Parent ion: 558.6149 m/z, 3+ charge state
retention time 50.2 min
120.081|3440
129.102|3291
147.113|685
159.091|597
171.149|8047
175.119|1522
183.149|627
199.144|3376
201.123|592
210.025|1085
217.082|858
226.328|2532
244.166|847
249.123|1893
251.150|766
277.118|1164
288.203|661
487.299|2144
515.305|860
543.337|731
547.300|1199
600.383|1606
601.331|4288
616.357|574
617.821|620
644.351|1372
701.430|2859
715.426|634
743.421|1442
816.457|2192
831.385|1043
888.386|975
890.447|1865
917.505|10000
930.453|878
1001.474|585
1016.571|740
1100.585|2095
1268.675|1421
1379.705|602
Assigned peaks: 120.081 [immonium F] | 175.119 [y(1)] | 249.123 [a(2)] | 277.118 [b(2)] | 515.305 [y(4)] | 890.447 [y(7)] | 1100.585 [y(9)] | 1268.675 [y(11)] | 1379.705 [y(12)-H2O]
Proposed peptides:
- FEEPAPLPYDSRPR	probable, 90%
PTMs: none
Precursor mass error: +1.2 ppm
Intensity explained: 20%
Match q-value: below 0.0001
Protein: Tight junction protein ZO-1 (Tjp1, A0A0G2K2P5)
Stretches of unproven order: F1-E2, P4-A5, P6-L7, P8-D10, S11-P13
Looks chimeric with: VVTDTLAQIR/2 at m/z 558.32, with 199.144 [b(2)] | 288.203 [y(2)] | 487.299 [y(4)] | 600.383 [y(5)] | 701.430 [y(6)] | 816.457 [y(7)] | 917.505 [y(8)] | 1016.571 [y(9)]

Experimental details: Species of origin: Rattus norvegicus. The sample: strain: Brown Norway; material: visual cortex. The digesting enzyme was trypsin. Acquisition was done on Orbitrap Exploris 480.